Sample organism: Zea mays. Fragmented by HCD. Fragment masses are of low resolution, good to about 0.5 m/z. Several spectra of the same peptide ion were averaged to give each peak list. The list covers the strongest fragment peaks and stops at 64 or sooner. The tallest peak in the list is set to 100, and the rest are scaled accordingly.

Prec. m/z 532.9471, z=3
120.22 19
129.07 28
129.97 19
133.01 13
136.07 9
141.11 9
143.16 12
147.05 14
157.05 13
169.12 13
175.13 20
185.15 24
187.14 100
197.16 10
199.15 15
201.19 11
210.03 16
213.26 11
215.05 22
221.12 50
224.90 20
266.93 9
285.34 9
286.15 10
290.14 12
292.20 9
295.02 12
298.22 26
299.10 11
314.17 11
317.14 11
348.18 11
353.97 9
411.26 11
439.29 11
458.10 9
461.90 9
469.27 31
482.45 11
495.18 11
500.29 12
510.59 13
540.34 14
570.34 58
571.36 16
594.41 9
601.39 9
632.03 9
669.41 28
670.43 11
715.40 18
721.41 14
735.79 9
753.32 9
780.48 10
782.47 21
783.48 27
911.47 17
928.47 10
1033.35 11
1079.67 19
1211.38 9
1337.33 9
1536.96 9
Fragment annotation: 175.13 is y1 +R | 469.27 is y3 +FF | 570.34 is y4 +T | 669.41 is y5 +V | 782.47 is y6 +L | 911.47 is y7 +E | 1079.67 is y9 +PA | 540.34 is y9^2 | 215.05 is b2 +DV | 928.47 is b9 | 197.16 is b2-H2O | 298.22 is b3-H2O | 500.29 is b5-H2O | 187.14 is a2 | 120.22 is imm. F | 571.36 is y4 isotope | 670.43 is y5 isotope
Peptide matches:
  DVTTTPAELVTFFR | 99%
Mods: none
Calculated monoisotopic mass: 1595.8195 Da
Share of listed intensity explained: 41%
Residues the ladder does not order: D1-V2, P6-A7